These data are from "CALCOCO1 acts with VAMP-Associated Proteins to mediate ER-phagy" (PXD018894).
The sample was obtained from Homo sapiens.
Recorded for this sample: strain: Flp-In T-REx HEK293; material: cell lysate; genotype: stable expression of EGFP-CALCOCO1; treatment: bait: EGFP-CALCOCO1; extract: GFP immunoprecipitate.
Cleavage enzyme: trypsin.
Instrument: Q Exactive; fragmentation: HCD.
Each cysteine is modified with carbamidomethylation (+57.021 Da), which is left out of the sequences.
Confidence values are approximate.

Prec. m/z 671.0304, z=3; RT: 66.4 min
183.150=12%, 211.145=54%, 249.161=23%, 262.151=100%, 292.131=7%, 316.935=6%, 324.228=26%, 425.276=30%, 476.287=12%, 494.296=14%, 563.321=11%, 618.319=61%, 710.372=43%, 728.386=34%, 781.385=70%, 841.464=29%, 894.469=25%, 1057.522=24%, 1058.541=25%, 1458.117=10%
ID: (+26)-IALTSSELLYIYGALDSR (confidence 0.90)
PTMs: an acetaldehyde adduct on the N-terminus; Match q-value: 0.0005; Protein match: Poly(A) RNA polymerase, mitochondrial (MTPAP, Q9NVV4); Protein's organism: Homo sapiens; Measured neutral mass: 2010.069 Da; Residues the ladder does not order: I1-A2, S5-E7, G13-D16, S17-R18
Assignments:
  262.15 y2
  618.32 y6
  781.39 y7
  894.47 y8
  1057.52 y9
  211.15 b2
  324.23 b3
  425.28 b4
  728.39 b7
  841.46 b8
  494.30 b5-H2O
  710.37 b7-H2O
  183.15 a2
  292.13 internal YGA